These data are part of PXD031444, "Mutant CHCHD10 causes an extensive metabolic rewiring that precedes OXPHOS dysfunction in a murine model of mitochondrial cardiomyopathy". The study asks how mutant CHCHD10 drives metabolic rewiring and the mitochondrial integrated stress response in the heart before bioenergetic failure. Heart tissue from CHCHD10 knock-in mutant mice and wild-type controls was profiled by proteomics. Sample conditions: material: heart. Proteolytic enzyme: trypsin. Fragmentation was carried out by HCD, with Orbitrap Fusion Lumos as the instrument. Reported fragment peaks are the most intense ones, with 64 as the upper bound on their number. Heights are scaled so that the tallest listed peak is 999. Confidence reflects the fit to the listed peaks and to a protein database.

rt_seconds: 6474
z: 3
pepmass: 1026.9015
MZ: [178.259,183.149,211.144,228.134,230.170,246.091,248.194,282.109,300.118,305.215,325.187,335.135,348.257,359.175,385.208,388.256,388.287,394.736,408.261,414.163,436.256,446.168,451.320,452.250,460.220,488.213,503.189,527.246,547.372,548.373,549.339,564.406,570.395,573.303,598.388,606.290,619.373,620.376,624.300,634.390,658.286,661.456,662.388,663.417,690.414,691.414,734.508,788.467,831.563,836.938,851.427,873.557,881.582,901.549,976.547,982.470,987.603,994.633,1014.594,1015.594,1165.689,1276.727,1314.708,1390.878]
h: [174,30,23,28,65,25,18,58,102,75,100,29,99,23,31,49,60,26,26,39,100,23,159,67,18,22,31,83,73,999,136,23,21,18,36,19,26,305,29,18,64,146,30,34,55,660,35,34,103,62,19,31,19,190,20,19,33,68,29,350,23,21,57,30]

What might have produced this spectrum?
1) [TMTpro]-MLAAPINPSDINMIQGNYGLLPK[TMTpro], 99%

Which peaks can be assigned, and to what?
548.373	y2
691.414	b4
1015.594	b7
620.376	b3
901.549	b6
451.320	y1
661.456	y3
549.339	b2
831.563	y5
300.118	int PSD
436.256	b1
325.187	int PIN
527.246	int PSDIN
305.215	whole tag
994.633	y6
658.286	int PSDINM
282.109	int PSD-H2O
1314.708	b10
414.163	int NPSD
663.417	a4
788.467	b5
987.603	a7
873.557	a6
183.149	int PI-CO
335.135	int GNY
624.300	int PINPSD
228.134	int IN
408.261	a1
246.091	int NM
359.175	int INM
1165.689	y8
211.144	int PI
1276.727	y9-NH3

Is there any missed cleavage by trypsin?
None.